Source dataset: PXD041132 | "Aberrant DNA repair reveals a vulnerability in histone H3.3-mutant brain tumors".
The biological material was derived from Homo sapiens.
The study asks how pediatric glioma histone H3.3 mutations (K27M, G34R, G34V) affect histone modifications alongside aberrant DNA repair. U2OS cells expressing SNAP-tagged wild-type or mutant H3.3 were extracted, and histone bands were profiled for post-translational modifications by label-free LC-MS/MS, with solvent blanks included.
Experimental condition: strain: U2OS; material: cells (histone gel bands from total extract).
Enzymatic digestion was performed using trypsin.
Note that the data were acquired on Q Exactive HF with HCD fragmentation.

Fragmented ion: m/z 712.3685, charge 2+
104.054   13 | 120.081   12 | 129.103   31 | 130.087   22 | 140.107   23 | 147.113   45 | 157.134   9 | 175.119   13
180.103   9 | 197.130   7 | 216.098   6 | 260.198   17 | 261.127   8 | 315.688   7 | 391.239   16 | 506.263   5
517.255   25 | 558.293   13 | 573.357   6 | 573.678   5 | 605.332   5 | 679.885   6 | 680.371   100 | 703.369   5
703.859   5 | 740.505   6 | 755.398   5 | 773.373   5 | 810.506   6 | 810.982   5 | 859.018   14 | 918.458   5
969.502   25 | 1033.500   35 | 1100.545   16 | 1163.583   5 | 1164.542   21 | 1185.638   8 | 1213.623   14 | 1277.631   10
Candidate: IM[+15.9949]VSRSEVDMLK (0.99)
Calculated mass: 1422.7211 Da
Precursor mass error: +1.0 ppm
Explained intensity: 72%
Bond coverage: 6 of 11
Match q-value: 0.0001
Observed mass: 1422.722 Da
Fragment ions:
147.11 y1
260.20 y2
391.24 y3
506.26 y4
605.33 y5
261.13 b2
1033.50 b9
517.26 b9++
1164.54 b10
1277.63 b11
129.10 y1-H2O
130.09 y1-NH3
197.13 b2-CH4SO
969.50 b9-CH4SO
1100.55 b10-CH4SO
1213.62 b11-CH4SO
680.37 precursor-CH4SO++
703.37 precursor-H2O++
703.86 precursor-NH3++
104.05 imm(M)